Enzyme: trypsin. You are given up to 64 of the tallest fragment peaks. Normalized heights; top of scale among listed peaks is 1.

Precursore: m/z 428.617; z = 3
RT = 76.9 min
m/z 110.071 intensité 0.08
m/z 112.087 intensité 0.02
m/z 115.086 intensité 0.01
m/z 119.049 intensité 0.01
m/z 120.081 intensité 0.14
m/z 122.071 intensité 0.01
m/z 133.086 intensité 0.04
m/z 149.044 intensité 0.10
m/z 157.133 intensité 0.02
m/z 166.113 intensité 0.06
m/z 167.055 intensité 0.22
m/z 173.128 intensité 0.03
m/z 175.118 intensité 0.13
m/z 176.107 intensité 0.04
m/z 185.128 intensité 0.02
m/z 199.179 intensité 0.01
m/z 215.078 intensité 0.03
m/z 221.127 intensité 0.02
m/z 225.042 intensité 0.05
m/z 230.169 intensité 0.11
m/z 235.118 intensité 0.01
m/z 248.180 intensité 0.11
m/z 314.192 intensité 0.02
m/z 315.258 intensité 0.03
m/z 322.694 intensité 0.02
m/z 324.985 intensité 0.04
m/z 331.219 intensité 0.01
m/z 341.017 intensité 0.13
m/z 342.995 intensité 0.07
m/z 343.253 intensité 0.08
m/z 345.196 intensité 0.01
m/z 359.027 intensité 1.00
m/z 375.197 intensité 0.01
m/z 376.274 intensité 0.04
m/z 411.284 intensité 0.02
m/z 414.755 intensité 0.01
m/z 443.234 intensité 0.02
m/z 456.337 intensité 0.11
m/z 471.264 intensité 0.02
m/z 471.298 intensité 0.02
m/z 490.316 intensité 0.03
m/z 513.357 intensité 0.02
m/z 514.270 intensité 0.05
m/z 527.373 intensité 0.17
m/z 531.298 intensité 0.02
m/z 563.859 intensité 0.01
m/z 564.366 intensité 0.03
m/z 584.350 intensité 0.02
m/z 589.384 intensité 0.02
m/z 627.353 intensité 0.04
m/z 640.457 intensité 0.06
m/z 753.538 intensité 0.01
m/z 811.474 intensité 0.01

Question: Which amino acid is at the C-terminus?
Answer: Arginine (R).

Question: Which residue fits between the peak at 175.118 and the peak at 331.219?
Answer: The gap is 156.101, which matches arginine (R), residue mass 156.101.

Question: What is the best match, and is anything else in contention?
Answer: (+229.16)-LLALLAERR, almost certain, 99%

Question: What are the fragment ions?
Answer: 527.37: b3, 175.12: y1, 230.17: cleaved tag, 456.34: b2, 343.25: b1, 640.46: b4, 166.11: y2 2+, 514.27: y4-NH3, 627.35: y5-NH3, 315.26: a1, 112.09: imm R-NH3, 531.30: y4, 322.69: y5 2+, 314.19: y2-NH3, 443.23: y3-NH3, 471.30: y8 2+, 414.76: y7 2+, 331.22: y2, 811.47: y7-NH3, 753.54: b5

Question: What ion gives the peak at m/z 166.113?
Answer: What appears at m/z 166.113 is y2 2+, namely the last 2 residues (RR), charge 2+.